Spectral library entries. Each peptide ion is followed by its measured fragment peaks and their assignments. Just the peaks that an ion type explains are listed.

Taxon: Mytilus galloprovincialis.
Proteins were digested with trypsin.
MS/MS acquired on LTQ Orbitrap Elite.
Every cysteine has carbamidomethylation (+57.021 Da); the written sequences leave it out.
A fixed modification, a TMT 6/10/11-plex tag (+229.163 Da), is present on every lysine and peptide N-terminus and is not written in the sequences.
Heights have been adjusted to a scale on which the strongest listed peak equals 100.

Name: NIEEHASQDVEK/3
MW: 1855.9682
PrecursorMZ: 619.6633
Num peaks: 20
102.055 5 immonium E
110.071 71 immonium H
209.104 4 int. HA
230.170 26 tag ion
267.109 3 int. EH
344.214 8 b1
376.276 12 y1
426.724 3 b5^2
429.302 7 a2
457.298 10 b2
505.319 22 y2
558.344 4 a3
586.341 36 b3
604.389 21 y3
687.388 22 a4
715.383 100 b4
719.413 23 y4
847.474 8 y5
934.500 23 y6
1005.541 9 y7
Probability: 0.99